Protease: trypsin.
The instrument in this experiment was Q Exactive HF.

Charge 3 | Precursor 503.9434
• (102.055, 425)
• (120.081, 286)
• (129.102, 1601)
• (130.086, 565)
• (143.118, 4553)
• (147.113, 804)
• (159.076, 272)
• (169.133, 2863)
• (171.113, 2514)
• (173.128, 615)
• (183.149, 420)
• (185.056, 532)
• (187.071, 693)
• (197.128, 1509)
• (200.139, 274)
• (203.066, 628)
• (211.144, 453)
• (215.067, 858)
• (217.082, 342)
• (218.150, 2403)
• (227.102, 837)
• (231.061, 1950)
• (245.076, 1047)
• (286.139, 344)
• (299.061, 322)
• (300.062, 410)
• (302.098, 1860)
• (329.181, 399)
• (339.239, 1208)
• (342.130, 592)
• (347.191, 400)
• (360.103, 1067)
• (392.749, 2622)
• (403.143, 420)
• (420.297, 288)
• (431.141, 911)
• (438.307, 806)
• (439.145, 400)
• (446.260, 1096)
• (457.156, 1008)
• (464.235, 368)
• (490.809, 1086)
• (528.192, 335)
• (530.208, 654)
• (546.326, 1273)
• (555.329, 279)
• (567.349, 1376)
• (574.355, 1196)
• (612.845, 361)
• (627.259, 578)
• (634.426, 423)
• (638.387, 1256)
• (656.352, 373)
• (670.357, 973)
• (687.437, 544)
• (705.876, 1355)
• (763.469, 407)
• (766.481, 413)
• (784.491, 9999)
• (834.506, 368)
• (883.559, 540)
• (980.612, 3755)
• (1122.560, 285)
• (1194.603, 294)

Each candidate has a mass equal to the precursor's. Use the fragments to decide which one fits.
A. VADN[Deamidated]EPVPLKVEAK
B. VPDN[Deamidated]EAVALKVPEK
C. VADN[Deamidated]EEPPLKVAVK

Candidate A. b and y ion matches: 19 for A, 7 for B and 10 for C.

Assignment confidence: 0.99
Peak assignments: 147.113 y1 | 218.150 y2 | 347.191 y3 | 446.260 y4 | 574.355 y5 | 687.437 y6 | 784.491 y7 | 392.749 y7²⁺ | 883.559 y8 | 980.612 y9 | 490.809 y9²⁺ | 555.329 y10²⁺ | 612.845 y11²⁺ | 670.357 y12²⁺ | 705.876 y13²⁺ | 171.113 b2 | 286.139 b3 | 530.208 b5 | 627.259 b6 | 129.102 y1-H2O | 130.086 y1-NH3 | 200.139 y2-H2O | 329.181 y3-H2O | 766.481 y7-H2O | 546.326 y10-H2O²⁺ | 143.118 a2 | 159.076 int AD-CO | 169.133 int PV-CO | 183.149 int PL-CO | 187.071 int AD | 197.128 int PV | 203.066 int DN[Deamidated]-CO | 211.144 int PL | 217.082 int N[Deamidated]E-CO | 227.102 int EP | 231.061 int DN[Deamidated] | 245.076 int N[Deamidated]E | 302.098 int ADN[Deamidated] | 339.239 int PLK | 342.130 int N[Deamidated]EP | 360.103 int DN[Deamidated]E | 431.141 int ADN[Deamidated]E | 438.307 int VPLK | 457.156 int DN[Deamidated]EP | 567.349 int PLKVE | 634.426 int PVPLKV | 638.387 int PLKVEA | 102.055 E immonium